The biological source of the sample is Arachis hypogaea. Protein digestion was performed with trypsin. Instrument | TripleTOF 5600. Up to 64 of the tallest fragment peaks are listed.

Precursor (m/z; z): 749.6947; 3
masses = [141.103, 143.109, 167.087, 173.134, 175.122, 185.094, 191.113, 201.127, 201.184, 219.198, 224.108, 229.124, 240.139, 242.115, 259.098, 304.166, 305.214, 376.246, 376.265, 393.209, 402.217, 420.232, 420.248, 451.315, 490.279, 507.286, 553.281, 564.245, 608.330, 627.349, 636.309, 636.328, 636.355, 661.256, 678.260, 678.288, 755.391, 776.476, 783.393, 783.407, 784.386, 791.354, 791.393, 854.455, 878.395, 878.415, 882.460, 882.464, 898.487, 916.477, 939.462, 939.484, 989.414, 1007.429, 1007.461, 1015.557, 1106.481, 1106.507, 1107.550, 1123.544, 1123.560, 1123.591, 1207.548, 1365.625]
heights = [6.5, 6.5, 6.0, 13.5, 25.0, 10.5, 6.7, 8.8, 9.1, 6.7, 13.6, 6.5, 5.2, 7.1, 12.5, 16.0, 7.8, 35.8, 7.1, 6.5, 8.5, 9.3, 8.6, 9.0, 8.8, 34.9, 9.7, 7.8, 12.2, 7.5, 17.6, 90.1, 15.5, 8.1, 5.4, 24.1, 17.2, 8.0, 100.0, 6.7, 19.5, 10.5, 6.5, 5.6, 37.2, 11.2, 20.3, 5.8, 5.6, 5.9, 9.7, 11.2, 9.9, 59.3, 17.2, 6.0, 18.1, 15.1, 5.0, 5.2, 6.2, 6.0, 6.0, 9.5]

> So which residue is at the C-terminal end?
R, that is, arginine.

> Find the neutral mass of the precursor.
Computed: 2246.062 Da. Method: (m/z − 1.00728) × 3.

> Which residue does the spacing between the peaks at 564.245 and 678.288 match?
The gap equals 114.043 and corresponds to asparagine (N), which has a residue mass of 114.043.

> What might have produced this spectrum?
(+304.21)-AMEFVGTTVESLNMEER
Reliability: 99%

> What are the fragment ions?
* 175.122 = y1
* 304.166 = y2
* 376.246 = b1
* 507.286 = b2
* 564.245 = y4
* 608.330 = a3
* 636.328 = b3
* 661.256 = y5-NH3
* 678.288 = y5
* 783.407 = b4
* 791.354 = y6
* 878.395 = y7
* 882.464 = b5
* 939.484 = b6
* 989.414 = y8-H2O
* 1007.429 = y8
* 1106.507 = y9
* 1123.591 = b8-H2O
* 1207.548 = y10
* 1365.625 = y12

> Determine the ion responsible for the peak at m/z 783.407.
m/z 783.407 represents b4, namely the first 4 residues (AMEF), charge 1+.

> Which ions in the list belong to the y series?
y1, y2, y4, y5, y6, y7, y8, y9, y10 and y12.

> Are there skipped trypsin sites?
No site was missed.

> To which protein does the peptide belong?
Aconitase/3-isopropylmalate dehydratase large subunit alpha/beta/alpha domain-containing protein (Ahy_A08g041269, A0A445C252), residues 274 to 290.